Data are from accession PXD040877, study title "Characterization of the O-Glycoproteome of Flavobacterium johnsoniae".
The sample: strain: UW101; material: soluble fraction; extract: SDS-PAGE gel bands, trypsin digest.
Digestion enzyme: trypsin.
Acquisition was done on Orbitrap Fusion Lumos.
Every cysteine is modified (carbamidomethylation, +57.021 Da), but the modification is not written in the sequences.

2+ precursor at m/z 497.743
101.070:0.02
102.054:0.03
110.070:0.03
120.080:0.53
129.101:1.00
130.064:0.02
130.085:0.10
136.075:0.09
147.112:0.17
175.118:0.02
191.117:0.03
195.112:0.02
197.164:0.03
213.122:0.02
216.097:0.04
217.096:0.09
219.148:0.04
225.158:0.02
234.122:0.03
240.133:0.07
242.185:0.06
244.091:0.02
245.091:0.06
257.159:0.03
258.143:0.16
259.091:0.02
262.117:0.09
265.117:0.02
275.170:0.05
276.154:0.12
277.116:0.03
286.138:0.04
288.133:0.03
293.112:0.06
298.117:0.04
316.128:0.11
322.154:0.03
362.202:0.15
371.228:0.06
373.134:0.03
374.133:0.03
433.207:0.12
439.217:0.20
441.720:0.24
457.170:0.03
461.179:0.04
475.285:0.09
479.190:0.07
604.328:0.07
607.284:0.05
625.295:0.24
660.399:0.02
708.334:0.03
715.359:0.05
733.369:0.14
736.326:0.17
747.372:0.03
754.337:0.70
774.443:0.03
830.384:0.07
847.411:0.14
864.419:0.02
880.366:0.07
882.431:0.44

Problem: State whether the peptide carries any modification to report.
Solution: No, none.

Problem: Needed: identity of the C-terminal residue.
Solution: Residue: lysine (K).

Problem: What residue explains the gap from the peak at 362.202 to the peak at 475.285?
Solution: For a gap of 113.083, the match is leucine or isoleucine (L/I), with residue mass 113.084.

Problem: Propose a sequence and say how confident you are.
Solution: FNEELSQK (high, 99%)

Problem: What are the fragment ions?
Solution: Imm-Q = 101.070 | Imm-E = 102.054 | Imm-F = 120.080 | y1-H2O = 129.101 | y1-NH3 = 130.085 | y1 = 147.112 | a2 = 234.122 | b2-NH3 = 245.091 | y2-H2O = 257.159 | y2-NH3 = 258.143 | b2 = 262.117 | y2 = 275.170 | y3 = 362.202 | internal NEE = 373.134 | b3-NH3 = 374.133 | y4 = 475.285 | y5 = 604.328 | y6-H2O = 715.359 | y6 = 733.369 | y7-NH3 = 830.384 | y7 = 847.411
Looks chimeric with: IKEWYEK, charge 2, m/z 498.26; its peaks: b2 = 242.185 | y2 = 276.154 | b3 = 371.228 | y3 = 439.217 | y4 = 625.295 | y5 = 754.337 | y6 = 882.431